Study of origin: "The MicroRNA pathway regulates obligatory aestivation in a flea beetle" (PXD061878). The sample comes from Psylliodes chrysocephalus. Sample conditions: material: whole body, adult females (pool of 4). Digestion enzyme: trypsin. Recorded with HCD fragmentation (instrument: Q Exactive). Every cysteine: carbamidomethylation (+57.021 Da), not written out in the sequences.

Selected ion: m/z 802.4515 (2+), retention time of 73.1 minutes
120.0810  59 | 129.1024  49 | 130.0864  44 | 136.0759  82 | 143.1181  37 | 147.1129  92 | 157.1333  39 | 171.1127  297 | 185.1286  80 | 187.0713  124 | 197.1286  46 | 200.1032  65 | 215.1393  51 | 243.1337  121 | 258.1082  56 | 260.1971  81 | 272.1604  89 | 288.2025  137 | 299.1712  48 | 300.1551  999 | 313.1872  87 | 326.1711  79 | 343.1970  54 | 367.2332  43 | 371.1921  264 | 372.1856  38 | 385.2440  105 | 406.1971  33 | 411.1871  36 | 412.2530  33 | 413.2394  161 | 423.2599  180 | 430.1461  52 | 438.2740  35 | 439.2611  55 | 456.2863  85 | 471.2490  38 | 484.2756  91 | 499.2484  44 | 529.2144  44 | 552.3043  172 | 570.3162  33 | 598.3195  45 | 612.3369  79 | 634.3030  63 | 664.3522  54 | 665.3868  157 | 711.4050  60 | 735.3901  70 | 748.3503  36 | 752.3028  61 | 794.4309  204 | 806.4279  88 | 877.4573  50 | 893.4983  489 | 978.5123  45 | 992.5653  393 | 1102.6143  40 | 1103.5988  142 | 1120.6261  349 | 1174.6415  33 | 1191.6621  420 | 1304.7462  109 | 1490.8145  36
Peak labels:
129.1024 → y_1-H2O
130.0864 → y_1-NH3
136.0759 → immonium Y
143.1181 → a_2
147.1129 → y_1
157.1333 → internal-LA-CO
171.1127 → b_2
185.1286 → internal-LA
187.0713 → internal-GE
200.1032 → internal-AQ
215.1393 → internal-EL-CO
243.1337 → internal-EL
260.1971 → y_2
272.1604 → a_3
299.1712 → internal-AQV
300.1551 → b_3
313.1872 → internal-LAQ
371.1921 → internal-GELA
385.2440 → a_4
406.1971 → internal-LEY
412.2530 → internal-LAQV
413.2394 → b_4
423.2599 → y_3
484.2756 → b_5
552.3043 → y_4
612.3369 → b_6
665.3868 → y_5
711.4050 → b_7
794.4309 → y_6
893.4983 → y_7
992.5653 → y_8
1102.6143 → y_9-H2O
1103.5988 → y_9-NH3
1120.6261 → y_9
1174.6415 → y_10-NH3
1191.6621 → y_10
1304.7462 → y_11
1490.8145 → y_13
Candidate sequences: {"LGELAQVVELEYLK": "99%"}
Monoisotopic mass: 1602.8869 Da | Bonds covered: 13 of 13 | Protein match: Protein phosphatase PP2A regulatory subunit A (PSYICH_LOCUS15437, A0A9P0D5U4) | Position in protein: 191-204 | Taxon: Psylliodes chrysocephalus | Neutral mass: 1602.888 Da | Stretches of unproven order: none